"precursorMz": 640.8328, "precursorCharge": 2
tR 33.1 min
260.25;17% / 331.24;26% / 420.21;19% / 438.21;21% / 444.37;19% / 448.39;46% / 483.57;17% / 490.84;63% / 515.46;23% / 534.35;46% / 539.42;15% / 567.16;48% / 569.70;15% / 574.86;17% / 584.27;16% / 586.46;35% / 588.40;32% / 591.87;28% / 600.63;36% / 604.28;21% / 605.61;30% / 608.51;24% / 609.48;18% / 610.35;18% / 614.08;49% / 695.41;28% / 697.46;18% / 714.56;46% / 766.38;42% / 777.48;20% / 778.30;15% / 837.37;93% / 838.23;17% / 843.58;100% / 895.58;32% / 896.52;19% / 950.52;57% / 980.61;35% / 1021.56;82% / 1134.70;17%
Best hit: [+27.9949]-NASHEQAAIALK [fairly high]
PTMs: formylation on the N-terminus
Molecular formula: C54H89N17O19
Calculated monoisotopic mass: 1279.6521 Da
Precursor error: -0.8 ppm
Matched intensity: 65%
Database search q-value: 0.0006
Ions assigned: 260.25 = y2, 331.24 = y3, 420.21 = b4-H2O, 438.21 = b4, 444.37 = y4, 490.84 = y9^2, 515.46 = y5, 534.35 = y10^2, 567.16 = b5, 586.46 = y6, 695.41 = b6, 697.46 = y7-NH3, 714.56 = y7, 766.38 = b7, 837.37 = b8, 838.23 = b8 M+1, 843.58 = y8, 950.52 = b9, 980.61 = y9, 1021.56 = b10, 1134.70 = b11

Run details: The study covers Mus musculus and Rattus norvegicus. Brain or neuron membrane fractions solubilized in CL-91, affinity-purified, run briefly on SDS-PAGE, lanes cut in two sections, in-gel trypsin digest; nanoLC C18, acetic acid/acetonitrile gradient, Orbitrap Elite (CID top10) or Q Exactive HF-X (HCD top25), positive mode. Sample conditions: material: brain membrane fraction; treatment: affinity purification with anti-RTN4R; method: Orbitrap Elite, CID top10. The protease here was trypsin. The fragment scans are low resolution (about ±0.5 m/z).